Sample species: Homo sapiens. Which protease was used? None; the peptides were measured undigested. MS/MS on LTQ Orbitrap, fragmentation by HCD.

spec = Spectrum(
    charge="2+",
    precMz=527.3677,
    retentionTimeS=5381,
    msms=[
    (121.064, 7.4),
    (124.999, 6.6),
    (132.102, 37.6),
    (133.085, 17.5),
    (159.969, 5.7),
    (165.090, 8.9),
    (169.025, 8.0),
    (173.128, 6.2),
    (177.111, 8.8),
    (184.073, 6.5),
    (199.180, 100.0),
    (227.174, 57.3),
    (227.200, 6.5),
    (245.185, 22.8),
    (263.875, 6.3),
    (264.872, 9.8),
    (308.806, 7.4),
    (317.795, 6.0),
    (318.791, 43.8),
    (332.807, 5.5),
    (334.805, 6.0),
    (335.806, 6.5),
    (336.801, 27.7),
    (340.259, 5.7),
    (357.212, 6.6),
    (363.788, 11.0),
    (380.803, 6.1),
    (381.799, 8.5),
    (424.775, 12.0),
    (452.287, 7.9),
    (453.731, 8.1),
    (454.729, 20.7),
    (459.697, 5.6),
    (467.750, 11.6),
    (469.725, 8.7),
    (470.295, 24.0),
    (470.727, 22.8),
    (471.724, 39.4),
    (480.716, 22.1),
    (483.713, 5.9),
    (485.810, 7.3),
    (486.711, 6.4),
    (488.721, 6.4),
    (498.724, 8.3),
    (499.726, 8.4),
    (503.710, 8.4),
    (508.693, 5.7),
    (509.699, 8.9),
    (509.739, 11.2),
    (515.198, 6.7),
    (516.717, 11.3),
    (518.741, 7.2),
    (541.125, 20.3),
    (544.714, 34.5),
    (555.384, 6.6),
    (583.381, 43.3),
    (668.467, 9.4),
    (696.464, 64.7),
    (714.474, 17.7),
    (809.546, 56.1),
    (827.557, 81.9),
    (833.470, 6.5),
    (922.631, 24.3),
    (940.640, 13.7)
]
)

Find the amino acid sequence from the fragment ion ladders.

A precursor at m/z 527.3677 with charge 2+ means a neutral mass of 1052.721 Da.

y-ion series, C-terminus onward, starting at 19.018 (water plus a proton):
y1 132.102: +113.084 = L/I
y2 245.185: +113.083 = L/I
y? 714.474: +469.289 = a gap, not read here
y? 827.557: +113.083 = L/I
y? 940.640: +113.083 = L/I
Difference between MH+ and the last y ion: 113.09 = L/I

b series, read from the N-terminus, beginning at a proton (1.007):
b2 227.174: +226.167 = a mass that would fit L/I + L/I
b3 340.259: +113.085 = L/I
b5 583.381: +243.122 = maybe D + K, or R + S; order not shown
b6 696.464: +113.083 = L/I
b7 809.546: +113.082 = L/I
b8 922.631: +113.085 = L/I
(MH+ - H2O) less the final b ion: 113.09 = L/I

The steps fix LLL[243.122]LLLL, where a mass stands for residues that they leave open. Mass does not tell L from I, so L stands for either.

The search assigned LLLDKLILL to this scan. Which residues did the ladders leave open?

243.122: DK, 243.122 by calculation
Calculated mass 1052.721 Da; observed 1052.721 Da.

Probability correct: 98%
Interpreted peaks:
| m/z | ion |
|---|---|
| 132.102 | y_1+ |
| 199.180 | a_2+ |
| 227.174 | b_2+ |
| 245.185 | y_2+ |
| 340.259 | b_3+ |
| 357.212 | int. LDK |
| 470.295 | int. LLDK |
| 555.384 | a_5+ |
| 583.381 | b_5+ |
| 668.467 | a_6+ |
| 696.464 | b_6+ |
| 714.474 | y_6+ |
| 809.546 | b_7+ |
| 827.557 | y_7+ |
| 922.631 | b_8+ |
| 940.640 | y_8+ |